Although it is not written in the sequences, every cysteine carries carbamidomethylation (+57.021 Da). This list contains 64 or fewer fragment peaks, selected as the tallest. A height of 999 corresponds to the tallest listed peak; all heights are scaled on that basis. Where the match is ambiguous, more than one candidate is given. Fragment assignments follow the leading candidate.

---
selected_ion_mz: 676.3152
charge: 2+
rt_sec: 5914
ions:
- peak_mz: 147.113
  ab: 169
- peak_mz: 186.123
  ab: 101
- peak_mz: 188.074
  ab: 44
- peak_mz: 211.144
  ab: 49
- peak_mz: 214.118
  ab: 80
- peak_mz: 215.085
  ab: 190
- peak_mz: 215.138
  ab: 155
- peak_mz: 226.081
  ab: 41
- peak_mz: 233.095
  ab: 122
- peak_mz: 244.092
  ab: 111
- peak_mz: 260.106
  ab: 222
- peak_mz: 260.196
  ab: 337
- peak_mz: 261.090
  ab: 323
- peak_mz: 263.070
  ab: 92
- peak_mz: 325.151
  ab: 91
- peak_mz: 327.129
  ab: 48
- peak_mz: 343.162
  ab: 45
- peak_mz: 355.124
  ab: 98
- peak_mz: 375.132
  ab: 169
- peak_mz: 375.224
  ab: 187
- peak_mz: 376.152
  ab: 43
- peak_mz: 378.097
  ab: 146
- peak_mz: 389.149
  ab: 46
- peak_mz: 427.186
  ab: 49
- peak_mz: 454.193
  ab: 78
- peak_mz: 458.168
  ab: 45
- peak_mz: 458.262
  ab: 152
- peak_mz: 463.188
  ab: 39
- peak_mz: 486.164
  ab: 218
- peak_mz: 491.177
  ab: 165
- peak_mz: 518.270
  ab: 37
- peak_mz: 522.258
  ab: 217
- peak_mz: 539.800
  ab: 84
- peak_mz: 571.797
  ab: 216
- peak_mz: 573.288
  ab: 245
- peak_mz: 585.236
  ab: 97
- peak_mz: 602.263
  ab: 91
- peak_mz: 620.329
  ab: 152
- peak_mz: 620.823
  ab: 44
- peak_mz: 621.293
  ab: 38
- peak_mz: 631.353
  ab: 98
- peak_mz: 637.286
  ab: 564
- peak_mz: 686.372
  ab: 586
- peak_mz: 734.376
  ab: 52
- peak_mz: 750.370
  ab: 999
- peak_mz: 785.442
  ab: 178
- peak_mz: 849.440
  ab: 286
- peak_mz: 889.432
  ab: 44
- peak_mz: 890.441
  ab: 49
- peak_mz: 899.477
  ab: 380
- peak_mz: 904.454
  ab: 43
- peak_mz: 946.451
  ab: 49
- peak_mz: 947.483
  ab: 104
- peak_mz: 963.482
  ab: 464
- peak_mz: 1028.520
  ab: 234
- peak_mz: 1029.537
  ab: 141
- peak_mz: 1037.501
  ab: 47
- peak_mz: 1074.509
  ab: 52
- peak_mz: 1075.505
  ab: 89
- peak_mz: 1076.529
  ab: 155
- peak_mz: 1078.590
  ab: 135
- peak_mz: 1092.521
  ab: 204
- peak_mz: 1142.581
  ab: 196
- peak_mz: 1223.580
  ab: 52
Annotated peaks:
y1 +K: 147.113
y2 +L: 260.196
y3 +D: 375.224
y4 +M[+15.9949]: 522.258
y5 +D: 637.286
y6 +I: 750.370
y7 +V: 849.440
y8 +N: 963.482
y9 +E: 1092.521
b3 +GAM: 260.106
b4 +E: 389.149
b6 +NV: 602.263
y4-64: 458.262
y5-64: 573.288
y6-64: 686.372
y7-64: 785.442
y8-64: 899.477
y8-17: 946.451
y9-64: 1028.520
y9-18: 1074.509
y9-17: 1075.505
b5-17: 486.164
b6-17: 585.236
NV-28 internal: 186.123
NV internal: 214.118
EN-18 internal: 226.081
ME-28 internal: 233.095
EN internal: 244.092
ME internal: 261.090
DM[+15.9949] internal: 263.070
ENV-18 internal: 325.151
ENV internal: 343.162
MEN internal: 375.132
IDM[+15.9949] internal: 376.152
DM[+15.9949]D internal: 378.097
IDM[+15.9949]D internal: 491.177
Putative peptide: GAMENVIDM[+15.9949]DLK
Conf.: 0.99
Modifications: oxidation on M9 | Precursor mass error: -0.1 ppm | Cleavages seen: 9 of 11 | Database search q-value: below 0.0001 | Protein match: Tail-specific protease (B9G79_13740, A0A1Z3NAS6) | Protein positions: 281-292 | Taxon: Bdellovibrio bacteriovorus | Neutral mass: 1350.616 Da

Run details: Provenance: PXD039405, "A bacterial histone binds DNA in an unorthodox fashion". The study tests whether the histone-fold protein Bd0055 is an abundant chromatin component in the predatory bacterium Bdellovibrio bacteriovorus. Label-free proteomics was done on whole cell extracts of attack-phase cells and on sucrose-gradient fractions (soluble top fraction versus nucleoid fraction) to measure protein abundance and nucleoid enrichment. This deposit holds whole cell extract runs and top-fraction runs, each in duplicate. Digestion of the proteins employed trypsin. Fragmentation method: HCD.